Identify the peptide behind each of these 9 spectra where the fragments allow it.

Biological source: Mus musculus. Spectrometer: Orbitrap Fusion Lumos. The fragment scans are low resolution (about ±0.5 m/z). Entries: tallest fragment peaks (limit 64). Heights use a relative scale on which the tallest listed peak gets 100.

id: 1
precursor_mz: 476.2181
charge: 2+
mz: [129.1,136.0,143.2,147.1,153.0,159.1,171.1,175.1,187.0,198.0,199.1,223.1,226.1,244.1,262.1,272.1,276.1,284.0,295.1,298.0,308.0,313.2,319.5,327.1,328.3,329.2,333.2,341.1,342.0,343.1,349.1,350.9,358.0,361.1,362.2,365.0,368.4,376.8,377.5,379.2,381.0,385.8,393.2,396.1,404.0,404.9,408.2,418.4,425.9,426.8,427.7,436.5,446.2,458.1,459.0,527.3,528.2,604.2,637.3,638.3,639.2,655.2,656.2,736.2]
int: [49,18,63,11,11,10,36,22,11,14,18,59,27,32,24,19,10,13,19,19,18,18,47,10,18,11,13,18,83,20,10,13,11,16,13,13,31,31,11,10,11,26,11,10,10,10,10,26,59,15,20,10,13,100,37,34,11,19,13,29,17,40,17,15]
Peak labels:
171.1  a2
175.1  y1
199.1  b2
262.1  y2
327.1  b3
361.1  y3
376.8  y7-H3PO4++
396.1  b4-H3PO4
425.9  y7++
458.1  y4
459.0  y4 13C
527.3  y5-H3PO4
528.2  y5-H3PO4 13C
655.2  y6-H3PO4
656.2  y6-H3PO4 13C
Top candidate: TPQS[Phospho]PVSR
Assignment confidence: almost certain, 99%
Also possible: n/a
Calculated mass: 950.4223 Da | Matched intensity: 32% | Protein's organism: Mus musculus

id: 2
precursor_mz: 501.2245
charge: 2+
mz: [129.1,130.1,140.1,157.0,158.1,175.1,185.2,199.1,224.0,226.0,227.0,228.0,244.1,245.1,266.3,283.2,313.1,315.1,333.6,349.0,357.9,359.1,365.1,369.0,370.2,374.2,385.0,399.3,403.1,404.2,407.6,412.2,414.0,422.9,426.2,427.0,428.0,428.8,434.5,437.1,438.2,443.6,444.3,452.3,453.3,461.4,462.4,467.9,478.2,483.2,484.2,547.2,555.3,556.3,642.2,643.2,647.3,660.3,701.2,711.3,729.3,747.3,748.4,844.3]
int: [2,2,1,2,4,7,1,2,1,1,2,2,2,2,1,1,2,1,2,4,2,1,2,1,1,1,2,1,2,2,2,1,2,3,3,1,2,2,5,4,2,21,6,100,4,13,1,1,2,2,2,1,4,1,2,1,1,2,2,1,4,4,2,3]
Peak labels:
158.1  y1-NH3
175.1  y1
349.0  y3
426.2  b4-H3PO4
452.3  p-H3PO4++
461.4  y4-NH3
462.4  y4-NH3 13C
478.2  y4
555.3  b5-H3PO4
556.3  b5-H3PO4 13C
729.3  b7-H3PO4
747.3  y7-H3PO4
748.4  y7-H3PO4 13C
Top candidate: RSIS[Phospho]ESSR
Assignment confidence: about even, 50%
Also possible: RSISES[Phospho]SR (less likely, 25%); RSISESS[Phospho]R (less likely, 15%); RS[Phospho]ISESSR (less likely, 5%)
Protein's organism: Mus musculus

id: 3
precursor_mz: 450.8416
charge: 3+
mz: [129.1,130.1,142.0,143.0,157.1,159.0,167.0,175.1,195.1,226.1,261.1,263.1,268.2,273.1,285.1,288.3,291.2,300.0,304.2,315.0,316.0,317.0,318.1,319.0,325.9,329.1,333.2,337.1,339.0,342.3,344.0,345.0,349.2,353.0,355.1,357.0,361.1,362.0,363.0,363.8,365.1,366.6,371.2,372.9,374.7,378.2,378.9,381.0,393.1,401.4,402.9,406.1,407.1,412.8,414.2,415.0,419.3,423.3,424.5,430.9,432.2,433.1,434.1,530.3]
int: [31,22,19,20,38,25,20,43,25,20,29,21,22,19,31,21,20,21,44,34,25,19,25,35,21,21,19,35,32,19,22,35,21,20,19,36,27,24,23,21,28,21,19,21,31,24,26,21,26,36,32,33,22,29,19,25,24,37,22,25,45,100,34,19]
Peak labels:
157.1  y1-H2O
159.0  Imm-W
175.1  y1
263.1  b5++
304.2  y2
349.2  y5++
432.2  y10+++
433.1  y3
434.1  y3 13C
530.3  y4
Top candidate: GSWGHES[Phospho]PEER
Assignment confidence: highly likely, 95%
Also possible: n/a
Calculated mass: 1349.5038 Da | Matched intensity: 22% | Protein's organism: Mus musculus

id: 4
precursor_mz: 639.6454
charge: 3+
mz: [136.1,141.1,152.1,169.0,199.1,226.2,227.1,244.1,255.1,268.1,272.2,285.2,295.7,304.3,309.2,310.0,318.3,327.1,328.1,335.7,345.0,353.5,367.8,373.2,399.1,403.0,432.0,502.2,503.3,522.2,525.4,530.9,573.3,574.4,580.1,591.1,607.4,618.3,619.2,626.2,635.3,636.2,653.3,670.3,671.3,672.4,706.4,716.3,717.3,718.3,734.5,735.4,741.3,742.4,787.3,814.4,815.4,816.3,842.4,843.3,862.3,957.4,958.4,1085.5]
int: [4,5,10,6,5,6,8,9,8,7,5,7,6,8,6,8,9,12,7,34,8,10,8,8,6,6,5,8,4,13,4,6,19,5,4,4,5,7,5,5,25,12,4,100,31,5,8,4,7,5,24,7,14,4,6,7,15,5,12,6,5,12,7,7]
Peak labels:
227.1  b4++
255.1  y2-NH3
268.1  b2-NH3
272.2  y2
285.2  b2
318.3  b6-H3PO4++
335.7  y6++
367.8  b7-H3PO4++
373.2  y3
432.0  b8-H3PO4++
502.2  y4
522.2  b5-H3PO4
573.3  y5
574.4  y5 13C
635.3  b6-H3PO4
636.2  b6-H3PO4 13C
653.3  y6-NH3
670.3  y6
671.3  y6 13C
716.3  b6-NH3
734.5  b7-H3PO4
735.4  b7-H3PO4 13C
741.3  y7
742.4  y7 13C
842.4  y8
843.3  y8 13C
957.4  y9
958.4  y9 13C
1085.5  y10
Top candidate: QRPAS[Phospho]LVQDTAPAETPR
Assignment confidence: almost certain, 99%
Also possible: n/a
Calculated mass: 1915.9153 Da | Matched intensity: 65% | Protein's organism: Mus musculus

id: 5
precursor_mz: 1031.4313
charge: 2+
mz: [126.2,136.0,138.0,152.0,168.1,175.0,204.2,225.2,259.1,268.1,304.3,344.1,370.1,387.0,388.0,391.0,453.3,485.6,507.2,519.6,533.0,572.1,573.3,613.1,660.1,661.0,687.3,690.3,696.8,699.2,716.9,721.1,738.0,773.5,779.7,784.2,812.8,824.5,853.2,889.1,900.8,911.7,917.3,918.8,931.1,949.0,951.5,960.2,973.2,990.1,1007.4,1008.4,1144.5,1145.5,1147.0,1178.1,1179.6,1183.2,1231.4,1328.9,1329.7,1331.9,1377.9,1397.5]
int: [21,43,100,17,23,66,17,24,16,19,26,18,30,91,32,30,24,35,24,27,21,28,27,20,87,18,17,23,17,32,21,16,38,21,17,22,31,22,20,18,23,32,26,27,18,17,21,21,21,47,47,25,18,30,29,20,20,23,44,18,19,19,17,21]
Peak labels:
136.0  Imm-Y
175.0  y1
370.1  y3-NH3
387.0  y3
388.0  y3 13C
391.0  b4-H2O
660.1  y6
661.0  y6 13C
699.2  y13-H3PO4++
1007.4  y9
1008.4  y9 13C
1144.5  y10
1231.4  y11
1397.5  y13-H3PO4
Top candidate: ASYSGTS[Phospho]PSHSFISGEPDR
Assignment confidence: more likely than not, 70%
Also possible: ASYS[Phospho]GTSPSHSFISGEPDR (less likely, 10%); AS[Phospho]YSGTSPSHSFISGEPDR (less likely, 5%); ASYSGT[Phospho]SPSHSFISGEPDR (less likely, 5%)
Protein's organism: Mus musculus

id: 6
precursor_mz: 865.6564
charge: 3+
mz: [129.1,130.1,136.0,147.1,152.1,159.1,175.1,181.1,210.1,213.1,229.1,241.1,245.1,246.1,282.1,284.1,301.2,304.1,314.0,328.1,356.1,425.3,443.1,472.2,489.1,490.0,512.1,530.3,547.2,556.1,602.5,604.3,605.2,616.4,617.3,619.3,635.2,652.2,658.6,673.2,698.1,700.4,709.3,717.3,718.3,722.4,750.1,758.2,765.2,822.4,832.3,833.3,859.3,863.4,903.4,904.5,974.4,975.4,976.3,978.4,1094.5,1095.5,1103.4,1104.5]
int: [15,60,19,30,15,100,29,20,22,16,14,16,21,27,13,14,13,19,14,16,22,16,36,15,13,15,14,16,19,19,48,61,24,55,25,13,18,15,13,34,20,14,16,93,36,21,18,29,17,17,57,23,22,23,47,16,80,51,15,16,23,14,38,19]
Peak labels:
159.1  Imm-W
175.1  y1
304.1  y2
547.2  y4
604.3  y5
605.2  y5 13C
635.2  b6-H3PO4
717.3  y6
718.3  y6 13C
750.1  b7-H3PO4
832.3  y7
903.4  y8
904.5  y8 13C
974.4  y9
975.4  y9 13C
1103.4  y10
1104.5  y10 13C
Top candidate: S[Phospho]AS[Phospho]PDDDLGSSNWEAADLGNEER
Assignment confidence: about even, 50%
Also possible: SAS[Phospho]PDDDLGS[Phospho]SNWEAADLGNEER (less likely, 20%); SAS[Phospho]PDDDLGSS[Phospho]NWEAADLGNEER (less likely, 20%); SASPDDDLGS[Phospho]S[Phospho]NWEAADLGNEER (less likely, 10%)
Protein's organism: Mus musculus

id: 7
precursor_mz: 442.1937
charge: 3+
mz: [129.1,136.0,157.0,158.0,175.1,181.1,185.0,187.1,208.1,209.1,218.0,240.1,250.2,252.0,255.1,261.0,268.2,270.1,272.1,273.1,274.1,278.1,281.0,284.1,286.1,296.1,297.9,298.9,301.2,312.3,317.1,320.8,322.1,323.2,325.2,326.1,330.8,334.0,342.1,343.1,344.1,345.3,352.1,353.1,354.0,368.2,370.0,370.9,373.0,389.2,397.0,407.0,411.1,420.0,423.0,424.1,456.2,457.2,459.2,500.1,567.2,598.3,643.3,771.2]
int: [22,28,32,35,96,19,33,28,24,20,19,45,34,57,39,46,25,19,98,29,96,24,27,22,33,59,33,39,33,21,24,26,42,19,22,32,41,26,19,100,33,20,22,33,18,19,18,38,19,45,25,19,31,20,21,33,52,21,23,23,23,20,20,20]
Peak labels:
136.0  Imm-Y
157.0  y1-H2O
175.1  y1
268.2  a3
272.1  y2
278.1  b3-H2O
296.1  b3
322.1  b6-H3PO4++
343.1  y3
370.9  b6++
456.2  y4
457.2  y4 13C
459.2  b4
Top candidate: ASHYS[Phospho]DQLAPR
Assignment confidence: highly likely, 95%
Also possible: AS[Phospho]HYSDQLAPR (less likely, 5%)
Calculated mass: 1323.5609 Da | Matched intensity: 30% | Protein's organism: Mus musculus

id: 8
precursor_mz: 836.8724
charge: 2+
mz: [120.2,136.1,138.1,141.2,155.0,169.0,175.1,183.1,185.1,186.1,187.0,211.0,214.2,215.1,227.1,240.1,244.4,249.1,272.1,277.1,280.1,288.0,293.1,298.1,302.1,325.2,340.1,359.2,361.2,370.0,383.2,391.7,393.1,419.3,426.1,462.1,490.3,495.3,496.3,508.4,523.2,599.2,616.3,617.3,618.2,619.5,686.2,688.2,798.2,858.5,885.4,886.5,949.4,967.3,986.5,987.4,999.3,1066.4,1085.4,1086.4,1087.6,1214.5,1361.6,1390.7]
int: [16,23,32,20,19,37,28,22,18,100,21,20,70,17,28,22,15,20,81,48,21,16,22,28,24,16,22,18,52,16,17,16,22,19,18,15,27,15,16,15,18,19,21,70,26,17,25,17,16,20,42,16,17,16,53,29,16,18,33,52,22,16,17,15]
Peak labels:
120.2  Imm-F
175.1  y1
186.1  a2
214.2  b2
272.1  y2
361.2  b3
419.3  y3
462.1  a4
490.3  b4
617.3  y5
686.2  y6-H3PO4
858.5  y8-H3PO4
986.5  y10-H3PO4
987.4  y10-H3PO4 13C
1066.4  y10-H2O
1085.4  y11-H3PO4
1214.5  y12-H3PO4
1361.6  y13-H3PO4
Top candidate: NVFEVGAGDS[Phospho]PTFPR
Assignment confidence: almost certain, 98%
Also possible: n/a
Calculated mass: 1671.7294 Da | Matched intensity: 41% | Protein's organism: Mus musculus

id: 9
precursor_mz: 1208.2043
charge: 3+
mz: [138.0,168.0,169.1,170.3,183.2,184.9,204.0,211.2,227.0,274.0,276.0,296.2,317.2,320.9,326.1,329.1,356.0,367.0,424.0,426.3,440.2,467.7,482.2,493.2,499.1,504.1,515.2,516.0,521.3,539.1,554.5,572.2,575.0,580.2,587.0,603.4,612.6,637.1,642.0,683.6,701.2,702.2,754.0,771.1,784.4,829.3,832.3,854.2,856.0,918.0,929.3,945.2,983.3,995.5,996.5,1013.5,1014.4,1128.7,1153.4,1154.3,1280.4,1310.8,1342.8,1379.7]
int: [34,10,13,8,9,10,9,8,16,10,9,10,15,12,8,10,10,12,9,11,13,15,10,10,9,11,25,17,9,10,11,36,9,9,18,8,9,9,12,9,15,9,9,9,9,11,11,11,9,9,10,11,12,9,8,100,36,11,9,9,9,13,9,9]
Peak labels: nothing assigned
Top candidate: none found